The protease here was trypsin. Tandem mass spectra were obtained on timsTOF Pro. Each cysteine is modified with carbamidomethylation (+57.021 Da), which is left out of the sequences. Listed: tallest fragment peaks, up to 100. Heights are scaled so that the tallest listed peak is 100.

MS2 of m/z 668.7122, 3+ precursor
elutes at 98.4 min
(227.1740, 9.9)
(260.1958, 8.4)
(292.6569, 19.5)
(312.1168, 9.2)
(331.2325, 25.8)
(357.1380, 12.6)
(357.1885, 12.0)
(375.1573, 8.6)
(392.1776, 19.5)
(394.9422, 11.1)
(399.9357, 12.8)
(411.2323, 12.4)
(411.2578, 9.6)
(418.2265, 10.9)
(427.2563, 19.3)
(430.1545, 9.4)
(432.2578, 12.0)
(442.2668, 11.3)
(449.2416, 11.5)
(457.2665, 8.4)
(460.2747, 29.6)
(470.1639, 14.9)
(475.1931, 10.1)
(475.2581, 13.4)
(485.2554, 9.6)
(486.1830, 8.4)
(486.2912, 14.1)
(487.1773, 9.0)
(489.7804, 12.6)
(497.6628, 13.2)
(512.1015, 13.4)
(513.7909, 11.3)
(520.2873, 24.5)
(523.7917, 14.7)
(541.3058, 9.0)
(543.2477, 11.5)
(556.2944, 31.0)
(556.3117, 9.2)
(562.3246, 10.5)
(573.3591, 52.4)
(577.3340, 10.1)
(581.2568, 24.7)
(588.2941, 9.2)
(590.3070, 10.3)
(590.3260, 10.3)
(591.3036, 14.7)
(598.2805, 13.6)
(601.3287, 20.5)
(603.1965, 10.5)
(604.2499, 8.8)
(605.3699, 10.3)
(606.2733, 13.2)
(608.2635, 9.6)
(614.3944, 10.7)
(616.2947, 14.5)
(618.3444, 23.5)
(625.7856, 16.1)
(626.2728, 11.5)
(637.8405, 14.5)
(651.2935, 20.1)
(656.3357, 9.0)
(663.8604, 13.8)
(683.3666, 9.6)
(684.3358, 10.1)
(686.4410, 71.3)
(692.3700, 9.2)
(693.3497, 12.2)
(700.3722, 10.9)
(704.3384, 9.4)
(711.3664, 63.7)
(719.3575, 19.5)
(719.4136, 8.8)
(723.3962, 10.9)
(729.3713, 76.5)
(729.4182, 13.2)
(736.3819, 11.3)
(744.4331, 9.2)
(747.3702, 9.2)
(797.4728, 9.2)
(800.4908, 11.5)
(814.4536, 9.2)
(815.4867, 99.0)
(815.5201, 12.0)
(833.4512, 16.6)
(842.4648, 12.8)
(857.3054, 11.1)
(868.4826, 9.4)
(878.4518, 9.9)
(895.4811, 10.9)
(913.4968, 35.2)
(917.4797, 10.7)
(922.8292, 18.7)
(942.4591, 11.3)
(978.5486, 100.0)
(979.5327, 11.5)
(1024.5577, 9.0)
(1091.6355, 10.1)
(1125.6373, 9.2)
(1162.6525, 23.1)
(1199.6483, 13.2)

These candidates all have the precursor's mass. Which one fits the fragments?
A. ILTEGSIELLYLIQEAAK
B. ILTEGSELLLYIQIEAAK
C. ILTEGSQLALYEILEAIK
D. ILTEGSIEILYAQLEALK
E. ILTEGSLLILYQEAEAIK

Candidate C. The b and y ions that match come to 4 for A, 4 for B, 16 for C, 7 for D and 6 for E.

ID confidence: 99%
Fragment matches: 260.1958 is y2, 331.2325 is y3, 460.2747 is y4, 573.3591 is y5, 686.4410 is y6, 815.4867 is y7, 978.5486 is y8, 489.7804 is y8++, 1091.6355 is y9, 1162.6525 is y10, 227.1740 is b2, 457.2665 is b4, 601.3287 is b6, 729.3713 is b7, 842.4648 is b8, 913.4968 is b9, 442.2668 is y4-H2O, 797.4728 is y7-H2O, 711.3664 is b7-H2O, 895.4811 is b9-H2O, 427.2563 is internal ILEA